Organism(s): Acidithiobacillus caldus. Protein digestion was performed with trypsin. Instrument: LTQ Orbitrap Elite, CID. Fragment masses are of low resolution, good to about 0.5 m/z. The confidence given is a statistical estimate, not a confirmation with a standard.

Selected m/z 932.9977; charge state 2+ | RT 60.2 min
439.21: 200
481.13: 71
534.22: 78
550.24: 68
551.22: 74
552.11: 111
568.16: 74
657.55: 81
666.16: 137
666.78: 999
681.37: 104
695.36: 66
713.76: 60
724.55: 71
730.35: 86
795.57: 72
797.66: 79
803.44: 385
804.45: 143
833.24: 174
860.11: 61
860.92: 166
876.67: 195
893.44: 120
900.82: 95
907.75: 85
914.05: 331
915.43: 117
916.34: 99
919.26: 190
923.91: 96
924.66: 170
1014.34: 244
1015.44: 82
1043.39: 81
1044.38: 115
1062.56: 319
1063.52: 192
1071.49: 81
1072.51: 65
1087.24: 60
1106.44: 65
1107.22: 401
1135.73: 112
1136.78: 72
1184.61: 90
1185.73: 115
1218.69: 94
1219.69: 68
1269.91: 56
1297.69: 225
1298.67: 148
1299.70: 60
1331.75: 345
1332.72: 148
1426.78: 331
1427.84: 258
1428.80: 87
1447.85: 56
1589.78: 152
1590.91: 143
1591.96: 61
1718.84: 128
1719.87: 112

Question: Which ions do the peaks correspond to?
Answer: 439.21 y3, 568.16 y4, 681.37 y5, 1062.56 y9, 1218.69 y10, 1331.75 y11, 666.78 y11++, 797.66 y13++, 833.24 y14++, 876.67 y15++, 534.22 b5, 803.44 b7, 1071.49 b10, 1184.61 b11, 1297.69 b12, 1426.78 b13, 1589.78 b14, 795.57 b14++, 1718.84 b15, 860.11 b15++, 550.24 y4-H2O, 551.22 y4-NH3, 657.55 y11-H2O++, 923.91 p-H2O++, 804.45 b7 13C, 1063.52 y9 13C, 1072.51 b10 13C, 1219.69 y10 13C, 1298.67 b12 13C, 1332.72 y11 13C, 1427.84 b13 13C, 1590.91 b14 13C, 1719.87 b15 13C

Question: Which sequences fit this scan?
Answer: ISAFDIRPGNILEYEK
Est. probability: 0.99

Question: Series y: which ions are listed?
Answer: y3, y4, y5, y9, y10, y11, y13, y14 and y15.

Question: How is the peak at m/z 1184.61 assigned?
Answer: The peak at m/z 1184.61 is the ion b11, which here means the first 11 residues (ISAFDIRPGNI), charge 1+.

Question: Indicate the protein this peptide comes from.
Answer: Elongation factor P (efp, A0A1E7YMT0), residues 3 to 18.